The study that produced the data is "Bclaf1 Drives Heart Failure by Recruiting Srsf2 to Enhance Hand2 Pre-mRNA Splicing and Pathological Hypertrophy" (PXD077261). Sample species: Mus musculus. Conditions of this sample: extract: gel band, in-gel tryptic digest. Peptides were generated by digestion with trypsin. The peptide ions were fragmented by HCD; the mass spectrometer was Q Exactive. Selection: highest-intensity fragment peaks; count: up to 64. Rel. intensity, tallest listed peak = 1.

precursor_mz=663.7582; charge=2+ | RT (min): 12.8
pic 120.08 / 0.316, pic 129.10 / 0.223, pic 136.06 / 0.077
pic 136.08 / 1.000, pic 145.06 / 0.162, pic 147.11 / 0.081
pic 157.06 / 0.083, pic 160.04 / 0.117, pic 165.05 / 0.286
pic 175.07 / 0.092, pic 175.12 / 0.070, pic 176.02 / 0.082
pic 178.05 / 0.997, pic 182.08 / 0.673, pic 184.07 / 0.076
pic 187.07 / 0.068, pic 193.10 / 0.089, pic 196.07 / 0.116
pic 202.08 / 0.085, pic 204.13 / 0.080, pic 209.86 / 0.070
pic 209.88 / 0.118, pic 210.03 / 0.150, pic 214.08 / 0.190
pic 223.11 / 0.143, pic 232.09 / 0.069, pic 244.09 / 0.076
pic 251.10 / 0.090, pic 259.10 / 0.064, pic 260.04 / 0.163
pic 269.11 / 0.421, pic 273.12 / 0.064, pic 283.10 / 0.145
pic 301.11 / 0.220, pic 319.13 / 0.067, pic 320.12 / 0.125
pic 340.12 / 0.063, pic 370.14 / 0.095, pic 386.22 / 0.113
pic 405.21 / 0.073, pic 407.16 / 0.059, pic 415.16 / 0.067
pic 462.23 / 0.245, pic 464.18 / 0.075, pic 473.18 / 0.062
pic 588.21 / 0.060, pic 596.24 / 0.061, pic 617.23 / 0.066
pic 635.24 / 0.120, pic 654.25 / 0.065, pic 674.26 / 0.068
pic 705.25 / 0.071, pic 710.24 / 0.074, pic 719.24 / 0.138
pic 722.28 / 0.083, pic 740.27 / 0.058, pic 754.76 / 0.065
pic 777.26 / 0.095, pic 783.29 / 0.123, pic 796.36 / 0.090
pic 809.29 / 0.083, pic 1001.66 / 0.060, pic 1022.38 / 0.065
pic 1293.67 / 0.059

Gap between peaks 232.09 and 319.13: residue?
A gap of 87.04 fits serine (S), residue mass 87.03.

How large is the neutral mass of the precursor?
The m/z less the proton mass (1.00728), all multiplied by 2, is 1325.502 Da.

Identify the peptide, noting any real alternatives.
GSSSGGGYSSGSSSY, probability 0.99

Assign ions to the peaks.
136.08 Y immonium
145.06 b2
182.08 y1
184.07 int(SGG-H2O)
202.08 int(SGG)
214.08 b3-H2O
232.09 b3
251.10 y2-H2O
259.10 int(SGGG)
269.11 y2
301.11 b4-H2O
319.13 b4
415.16 b6-H2O
635.24 b8-H2O
674.26 y7
722.28 b9-H2O

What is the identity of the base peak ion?
The signal at m/z 136.08 corresponds to Y immonium, namely the immonium ion of tyrosine.

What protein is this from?
Keratin, type II cytoskeletal 2 epidermal (KRT2, P35908, Homo sapiens), residues 525 to 539.

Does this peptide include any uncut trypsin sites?
Missed sites: 0.

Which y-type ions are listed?
y1, y2 and y7.